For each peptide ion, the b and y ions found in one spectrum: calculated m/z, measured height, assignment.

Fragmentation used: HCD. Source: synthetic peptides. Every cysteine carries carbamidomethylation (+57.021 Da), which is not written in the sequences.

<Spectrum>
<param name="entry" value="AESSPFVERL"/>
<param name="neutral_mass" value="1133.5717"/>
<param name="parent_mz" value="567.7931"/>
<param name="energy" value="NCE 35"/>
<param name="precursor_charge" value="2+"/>
<mz_values>132.102 201.087 288.119 288.203 375.151 380.721 417.246 424.237 516.314 663.382 760.435 847.467 934.499 1063.542</mz_values>
<intensity_values>10 38 6 7 1 30 10 2 19 24 100 18 57 1</intensity_values>
<annotation>"y1" "b2" "b3" "y2" "b4" "y6++" "y3" "y7++" "y4" "y5" "y6" "y7" "y8" "y9"</annotation>
</Spectrum>

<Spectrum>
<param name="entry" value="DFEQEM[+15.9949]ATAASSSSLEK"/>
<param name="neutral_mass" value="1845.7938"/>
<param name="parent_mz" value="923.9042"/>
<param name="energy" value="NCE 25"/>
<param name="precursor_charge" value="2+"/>
<mz_values>147.113 263.103 276.155 389.239 392.145 476.271 520.204 563.304 649.246 650.336 728.335 737.368 792.857 796.282 808.405 867.319 879.442 968.367 980.490 1039.404 1051.527 1110.441 1198.562 1327.605 1455.663</mz_values>
<intensity_values>10 38 15 11 35 16 20 19 33 30 24 79 16 17 84 17 83 10 100 8 85 9 65 44 9</intensity_values>
<annotation>"y1" "b2" "y2" "y3" "b3" "y4" "b4" "y5" "b5" "y6" "y14++" "y7" "y15++" "b6" "y8" "b7" "y9" "b8" "y10" "b9" "y11" "b10" "y12" "y13" "y14"</annotation>
</Spectrum>

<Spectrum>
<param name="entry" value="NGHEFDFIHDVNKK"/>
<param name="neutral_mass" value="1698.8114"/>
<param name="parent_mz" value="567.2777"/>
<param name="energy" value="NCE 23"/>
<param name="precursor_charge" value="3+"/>
<mz_values>147.113 309.131 370.706 488.319 500.782 549.244 558.296 603.346 606.757 631.830 696.351 700.269 740.405 764.881 777.360 847.337</mz_values>
<intensity_values>90 42 68 20 94 29 68 36 26 25 72 52 45 26 100 29</intensity_values>
<annotation>"y1" "b3" "y6++" "y4" "y8++" "b9++" "y9++" "y5" "b10++" "y10++" "y11++" "b6" "y6" "y12++" "b13++" "b7"</annotation>
</Spectrum>

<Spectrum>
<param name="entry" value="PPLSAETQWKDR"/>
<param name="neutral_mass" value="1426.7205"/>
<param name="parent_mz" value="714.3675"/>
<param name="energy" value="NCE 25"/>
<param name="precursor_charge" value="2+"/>
<mz_values>175.119 308.197 395.229 466.266 560.773 604.320 617.315 665.841 696.356 833.426 962.469 1033.506 1120.538 1233.622 1253.616 1330.675</mz_values>
<intensity_values>29 5 3 5 6 5 15 100 8 16 12 14 33 7 18 13</intensity_values>
<annotation>"y1" "b3" "b4" "b5" "y9++" "y4" "y10++" "y11++" "b7" "y6" "y7" "y8" "y9" "y10" "b11" "y11"</annotation>
</Spectrum>

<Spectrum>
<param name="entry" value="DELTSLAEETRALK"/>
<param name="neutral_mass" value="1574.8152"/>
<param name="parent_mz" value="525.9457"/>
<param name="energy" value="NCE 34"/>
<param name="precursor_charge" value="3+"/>
<mz_values>147.113 244.171 245.077 260.197 294.695 331.234 358.161 359.216 423.738 459.256 487.335 515.798 559.314 588.383 609.838 623.302 666.380 717.425 846.468 917.505 1030.589 1117.621</mz_values>
<intensity_values>41 1 100 8 3 3 10 3 5 24 2 23 41 8 59 2 37 9 14 21 3 4</intensity_values>
<annotation>"y1" "y4++" "b2" "y2" "y5++" "y3" "b3" "y6++" "y7++" "y8++" "y4" "y9++" "y10++" "y5" "y11++" "b11++" "y12++" "y6" "y7" "y8" "y9" "y10"</annotation>
</Spectrum>

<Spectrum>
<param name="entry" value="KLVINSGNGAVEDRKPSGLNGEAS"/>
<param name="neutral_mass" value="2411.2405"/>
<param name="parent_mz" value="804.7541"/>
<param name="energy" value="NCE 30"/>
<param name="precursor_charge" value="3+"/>
<mz_values>106.050 177.087 242.186 341.255 442.253 454.339 558.294 727.392 791.439 831.384 879.424 883.481 883.500 911.992 922.940 954.537 968.534 979.962 1025.556 1036.504 1054.066 1086.038 1142.580</mz_values>
<intensity_values>9 25 41 52 20 28 40 16 29 22 25 27 27 10 28 29 30 78 15 84 14 100 42</intensity_values>
<annotation>"y1" "y2" "b2" "b3" "b9++" "b4" "y11++" "b14++" "b15++" "y9" "y18++" "b17++" "b9" "b18++" "y19++" "b10" "b19++" "y20++" "b20++" "y21++" "b21++" "y22++" "y23++"</annotation>
</Spectrum>

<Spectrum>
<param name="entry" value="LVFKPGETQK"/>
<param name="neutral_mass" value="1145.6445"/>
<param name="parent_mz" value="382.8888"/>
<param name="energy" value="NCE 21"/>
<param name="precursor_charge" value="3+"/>
<mz_values>147.113 213.160 330.172 394.219 467.753 517.287 659.336 787.431</mz_values>
<intensity_values>19 21 6 12 100 60 92 6</intensity_values>
<annotation>"y1" "b2" "y6++" "y7++" "y8++" "y9++" "y6" "y7"</annotation>
</Spectrum>

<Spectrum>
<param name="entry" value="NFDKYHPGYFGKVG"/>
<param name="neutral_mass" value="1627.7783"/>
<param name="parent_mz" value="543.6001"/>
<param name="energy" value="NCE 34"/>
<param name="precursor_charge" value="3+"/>
<mz_values>175.108 262.119 303.203 360.224 377.146 403.185 412.719 480.222 481.248 505.241 507.293 561.754 562.780 626.827 635.288 663.799 668.304 670.356 684.341 727.377 727.846 757.875 777.380 805.363 961.489 1269.569</mz_values>
<intensity_values>71 36 12 24 18 6 100 20 5 13 21 19 10 12 9 6 28 19 41 36 16 16 45 52 10 4</intensity_values>
<annotation>"y2" "b2" "y3" "y4" "b3" "b6++" "y8++" "b8++" "y9++" "b4" "y5" "b9++" "y10++" "y11++" "b10++" "b11++" "b5" "y6" "y12++" "y7" "b12++" "y13++" "b13++" "b6" "y9" "b10"</annotation>
</Spectrum>

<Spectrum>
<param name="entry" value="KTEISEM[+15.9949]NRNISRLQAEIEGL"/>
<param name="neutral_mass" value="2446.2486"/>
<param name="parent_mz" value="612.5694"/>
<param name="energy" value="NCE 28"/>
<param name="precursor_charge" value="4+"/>
<mz_values>132.102 189.123 230.150 318.166 500.283 606.316 629.995 630.323 673.009 710.704 753.718 772.725 773.725 944.981 1009.010 1045.039 1065.552</mz_values>
<intensity_values>70 72 4 6 3 4 6 5 51 47 100 68 29 4 14 4 5</intensity_values>
<annotation>"y1" "y2" "b2" "y3" "y13+++" "b15+++" "b16+++" "y16+++" "b17+++" "b18+++" "b19+++" "b20+++" "y20+++" "y16++" "b17++" "y18++" "b18++"</annotation>
</Spectrum>